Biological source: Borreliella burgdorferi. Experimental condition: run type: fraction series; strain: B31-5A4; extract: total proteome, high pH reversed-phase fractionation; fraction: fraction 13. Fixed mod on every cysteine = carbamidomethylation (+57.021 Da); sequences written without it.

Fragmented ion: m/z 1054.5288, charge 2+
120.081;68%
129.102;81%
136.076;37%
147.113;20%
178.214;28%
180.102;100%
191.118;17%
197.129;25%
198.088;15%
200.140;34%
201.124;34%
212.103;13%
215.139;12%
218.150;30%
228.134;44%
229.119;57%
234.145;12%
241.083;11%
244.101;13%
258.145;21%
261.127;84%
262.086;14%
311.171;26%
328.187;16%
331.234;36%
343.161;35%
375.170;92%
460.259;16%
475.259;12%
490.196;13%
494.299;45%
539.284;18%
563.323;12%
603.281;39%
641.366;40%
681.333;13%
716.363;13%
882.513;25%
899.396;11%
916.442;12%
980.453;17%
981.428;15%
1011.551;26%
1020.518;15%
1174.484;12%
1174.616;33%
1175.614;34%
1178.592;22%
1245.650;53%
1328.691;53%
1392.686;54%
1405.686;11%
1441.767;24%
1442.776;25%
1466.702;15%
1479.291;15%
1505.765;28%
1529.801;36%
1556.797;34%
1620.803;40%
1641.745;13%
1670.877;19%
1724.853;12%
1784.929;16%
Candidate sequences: {"LM[+15.9949]NLDIM[+15.9949]AYEQLFYLAK": "very strong"}
Mods: oxidation on M2 and oxidation on M7 | Chemical formula: C97H150N20O28S2 | Theoretical neutral mass: 2107.0370 Da | Precursor error: +2.9 ppm | Matched intensity: 70% | Cleavages seen: 14 of 16 | Measured neutral mass: 2107.043 Da | Order not fixed by the main ion series: L1-M2, Q11-L12
Peak labels:
120.081;68% [imm(F)]
129.102;81% [y1-H2O]
136.076;37% [imm(Y)]
147.113;20% [y1]
178.214;28% [?]
180.102;100% [?]
191.118;17% [?]
197.129;25% [b2-CH4SO]
198.088;15% [?]
200.140;34% [y2-H2O]
201.124;34% [y2-NH3]
212.103;13% [?]
215.139;12% [?]
218.150;30% [y2]
228.134;44% [internal NL]
229.119;57% [internal LD]
234.145;12% [?]
241.083;11% [?]
244.101;13% [?]
258.145;21% [?]
261.127;84% [b2]
262.086;14% [internal M[+15.9949]N]
311.171;26% [b3-CH4SO]
328.187;16% [?]
331.234;36% [y3]
343.161;35% [internal NLD]
375.170;92% [b3]
460.259;16% [?]
475.259;12% [?]
490.196;13% [internal M[+15.9949]NLD]
494.299;45% [y4]
539.284;18% [b5-CH4SO]
563.323;12% [?]
603.281;39% [b5]
641.366;40% [y5]
681.333;13% [?]
716.363;13% [b6]
882.513;25% [y7]
899.396;11% [?]
916.442;12% [?]
980.453;17% [?]
981.428;15% [?]
1011.551;26% [y8]
1020.518;15% [?]
1174.484;12% [?]
1174.616;33% [y9]
1175.614;34% [y9 13C]
1178.592;22% [?]
1245.650;53% [y10]
1328.691;53% [y11-CH4SO]
1392.686;54% [y11]
1405.686;11% [?]
1441.767;24% [y12-CH4SO]
1442.776;25% [y12-CH4SO 13C]
1466.702;15% [?]
1479.291;15% [?]
1505.765;28% [y12]
1529.801;36% [?]
1556.797;34% [y13-CH4SO]
1620.803;40% [y13]
1641.745;13% [?]
1670.877;19% [?]
1724.853;12% [?]
1784.929;16% [?]